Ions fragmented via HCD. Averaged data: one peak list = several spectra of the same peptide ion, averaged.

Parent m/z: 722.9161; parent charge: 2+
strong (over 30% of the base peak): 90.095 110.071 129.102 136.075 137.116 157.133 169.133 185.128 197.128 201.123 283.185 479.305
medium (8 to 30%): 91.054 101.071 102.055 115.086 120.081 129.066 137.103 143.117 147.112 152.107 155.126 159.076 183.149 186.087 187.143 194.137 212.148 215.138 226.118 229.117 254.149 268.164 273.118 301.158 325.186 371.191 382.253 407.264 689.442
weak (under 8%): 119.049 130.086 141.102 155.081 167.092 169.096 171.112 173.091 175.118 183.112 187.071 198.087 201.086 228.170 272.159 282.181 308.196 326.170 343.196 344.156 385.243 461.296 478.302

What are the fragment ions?
* 155.13 = y1 +K(+8.01)
* 212.15 = y2 +G
* 283.19 = y3 +A
* 382.25 = y4 +V
* 479.31 = y5 +P
* 689.44 = y7 +PL
* 185.13 = b2 +LA
* 137.12 = y1-H2O
* 194.14 = y2-H2O
* 157.13 = a2
* 272.16 = a3
* 268.16 = internal PVA
* 273.12 = internal SGQ
* 308.20 = internal PLP
* 325.19 = internal PVAG
* 344.16 = internal ASGQ
* 371.19 = internal ADIA
* 407.26 = internal PLPV
* 478.30 = internal PLPVA
* 101.07 = immonium Q

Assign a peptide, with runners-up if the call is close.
{"LADIASGQPLPVAGK(+8.01)": "99%"}

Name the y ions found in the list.
y1, y2, y3, y4, y5 and y7.

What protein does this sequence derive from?
Molybdopterin molybdenumtransferase (moeA, P12281), residues 65 to 79.

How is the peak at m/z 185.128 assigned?
For m/z 185.128, the assignment is b2: the first 2 residues (LA), charge 1+.